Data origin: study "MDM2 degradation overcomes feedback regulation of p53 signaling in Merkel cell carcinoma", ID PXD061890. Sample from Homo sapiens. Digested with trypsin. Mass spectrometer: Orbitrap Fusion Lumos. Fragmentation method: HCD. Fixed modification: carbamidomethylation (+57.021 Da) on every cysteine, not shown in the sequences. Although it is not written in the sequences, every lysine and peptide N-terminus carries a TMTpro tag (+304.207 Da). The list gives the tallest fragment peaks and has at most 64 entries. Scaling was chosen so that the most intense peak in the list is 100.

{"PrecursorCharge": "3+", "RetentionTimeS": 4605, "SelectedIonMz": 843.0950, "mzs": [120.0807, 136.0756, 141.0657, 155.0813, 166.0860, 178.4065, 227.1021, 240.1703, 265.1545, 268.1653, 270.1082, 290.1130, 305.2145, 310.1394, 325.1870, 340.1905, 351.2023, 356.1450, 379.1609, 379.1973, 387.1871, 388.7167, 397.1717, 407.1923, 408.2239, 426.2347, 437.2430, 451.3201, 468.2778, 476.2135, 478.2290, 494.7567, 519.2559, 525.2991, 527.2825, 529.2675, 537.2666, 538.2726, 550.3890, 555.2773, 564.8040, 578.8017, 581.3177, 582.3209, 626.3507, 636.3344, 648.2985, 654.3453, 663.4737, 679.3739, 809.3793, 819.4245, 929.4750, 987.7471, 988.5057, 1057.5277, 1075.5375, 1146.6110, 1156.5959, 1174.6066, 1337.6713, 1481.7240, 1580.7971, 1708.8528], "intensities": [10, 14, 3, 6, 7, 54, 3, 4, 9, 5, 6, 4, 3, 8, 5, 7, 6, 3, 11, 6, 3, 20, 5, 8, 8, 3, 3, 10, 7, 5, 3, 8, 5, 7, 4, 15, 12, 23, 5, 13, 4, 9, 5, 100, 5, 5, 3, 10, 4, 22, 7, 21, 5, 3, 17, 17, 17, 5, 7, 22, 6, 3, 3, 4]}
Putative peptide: YGGPPPDSVYSGVQPGIGTEVF (0.99)
Molecular formula: C110[13C]7H172N24[15N]2O36 | Calculated mass: 2526.2603 Da | Explained intensity: 56% | Bond coverage: 13 of 21 | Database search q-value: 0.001 | Protein match: Heterogeneous nuclear ribonucleoprotein R (HNRNPR, O43390) | Organism: Homo sapiens | Peptide ends: one end was not made by the enzyme | Residues the ladder does not order: P5-D7, S11-G12, P15-E20
Labelled peaks: immonium F (120.0807), immonium Y (136.0756), int(GP) (155.0813), y1 (166.0860), y2 (265.1545), int(PGI) (268.1653), tag ion (305.2145), int(PPD) (310.1394), int(VQP) (325.1870), int(GTEV) (387.1871), int(PPDS) (397.1717), int(PPPD) (407.1923), int(PGIGT) (426.2347), b1 (468.2778), b2 (525.2991), int(PGIGTE) (555.2773), b3 (582.3209), b4 (679.3739), y8 (819.4245), y9-H2O (929.4750), b7 (988.5057), b8-H2O (1057.5277), b8 (1075.5375), a9 (1146.6110), b9-H2O (1156.5959), b9 (1174.6066), b10 (1337.6713), b12 (1481.7240), b13 (1580.7971), b14 (1708.8528)